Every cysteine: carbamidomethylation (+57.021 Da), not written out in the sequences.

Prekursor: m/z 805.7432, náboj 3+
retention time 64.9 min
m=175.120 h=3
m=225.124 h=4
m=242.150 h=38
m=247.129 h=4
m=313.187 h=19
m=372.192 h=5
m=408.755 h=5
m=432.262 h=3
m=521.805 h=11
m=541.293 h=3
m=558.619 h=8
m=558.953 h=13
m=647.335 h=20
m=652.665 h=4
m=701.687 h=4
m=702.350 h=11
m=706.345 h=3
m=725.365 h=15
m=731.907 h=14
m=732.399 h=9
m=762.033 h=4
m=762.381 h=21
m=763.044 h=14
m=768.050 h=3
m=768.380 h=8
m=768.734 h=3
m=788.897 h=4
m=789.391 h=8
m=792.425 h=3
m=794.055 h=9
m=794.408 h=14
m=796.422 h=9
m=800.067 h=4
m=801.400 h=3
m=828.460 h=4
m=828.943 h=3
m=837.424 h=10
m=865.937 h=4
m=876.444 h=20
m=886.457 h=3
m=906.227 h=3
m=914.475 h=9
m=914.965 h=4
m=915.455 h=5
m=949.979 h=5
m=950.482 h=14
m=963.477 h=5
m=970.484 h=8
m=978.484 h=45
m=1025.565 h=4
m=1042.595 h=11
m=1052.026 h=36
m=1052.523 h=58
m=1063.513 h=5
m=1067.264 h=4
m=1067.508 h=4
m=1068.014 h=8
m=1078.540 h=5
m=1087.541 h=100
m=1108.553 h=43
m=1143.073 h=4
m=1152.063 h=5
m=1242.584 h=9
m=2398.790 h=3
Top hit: LQAFGFCEYKEPESTLRALR (very strong)
Modified residues: only the fixed ones | Precursor error: +1.0 ppm | Matched intensity: 55% | Taxon: Homo sapiens
Peak identities:
mz,ion
175.120,y1 +R
408.755,y7^2
1042.595,y9 +PE
521.805,y9^2
731.907,y12^2 +YKE
796.422,y13^2 +E
876.444,y14^2 +C
949.979,y15^2 +F
978.484,y16^2 +G
1052.026,y17^2 +F
701.687,y17^3
1087.541,y18^2 +A
725.365,y18^3
768.050,y19^3 +Q
242.150,b2 +LQ
313.187,b3 +A
1025.565,y9-17
1078.540,y18-18^2
225.124,b2-17
800.067,prec-17^3
1052.523,y17^2+i

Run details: The sample was taken from Homo sapiens. Sample details: strain: U2OS; treatment: untreated; time: 0 h; extract: His10-SUMO-2 conjugate purification (denaturing). For digestion, trypsin was used. Precursors were fragmented using HCD.